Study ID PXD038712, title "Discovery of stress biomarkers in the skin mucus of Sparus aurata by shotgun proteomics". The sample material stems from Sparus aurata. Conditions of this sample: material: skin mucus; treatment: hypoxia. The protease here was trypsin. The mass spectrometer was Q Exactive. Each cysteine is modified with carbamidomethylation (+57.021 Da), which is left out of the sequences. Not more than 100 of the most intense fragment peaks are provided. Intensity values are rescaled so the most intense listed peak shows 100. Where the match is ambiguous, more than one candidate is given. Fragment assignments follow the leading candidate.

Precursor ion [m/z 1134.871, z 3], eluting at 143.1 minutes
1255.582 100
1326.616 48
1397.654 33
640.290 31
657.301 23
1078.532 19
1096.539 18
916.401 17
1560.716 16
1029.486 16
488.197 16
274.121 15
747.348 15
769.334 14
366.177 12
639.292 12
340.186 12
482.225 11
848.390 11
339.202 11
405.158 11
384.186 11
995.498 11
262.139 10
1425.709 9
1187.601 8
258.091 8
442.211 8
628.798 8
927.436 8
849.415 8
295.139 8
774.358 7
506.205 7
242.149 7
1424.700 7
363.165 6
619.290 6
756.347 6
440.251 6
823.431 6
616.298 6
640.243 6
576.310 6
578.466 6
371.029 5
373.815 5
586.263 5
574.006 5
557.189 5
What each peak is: {"y2 +DK": 262.139, "y4 +GY": 482.225, "y6 +SA": 640.290, "y7 +E": 769.334, "y8 +F": 916.401, "y9 +L": 1029.486, "y11 +PE": 1255.582, "y12 +A": 1326.616, "y13 +A": 1397.654, "y14 +Y": 1560.716, "b2 +LC": 274.121, "b4 +PA": 442.211, "b6 +GS": 586.263, "b7 +A": 657.301, "b10 +PLQ": 995.498, "b11 +T": 1096.539, "y11-H2O++": 619.290, "b7-H2O": 639.292, "b11-H2O": 1078.532, "int. LQ": 242.149, "int. CP": 258.091, "int. PLQ": 339.202, "int. PEL": 340.186, "int. QYA": 363.165, "int. PAGSA": 384.186, "int. PCF": 405.158, "int. PLQT": 440.251, "int. TPCF": 506.205, "int. PELFE": 616.298, "int. PCFTLQ": 747.348}
Match: LCPAGSAPLQTPCFTLQYAAPELFESAGYDK (0.99)
Mods: only the fixed ones
Elemental formula: C153H228N36O48S2
Monoisotopic mass: 3401.5948 Da
Species: Sparus aurata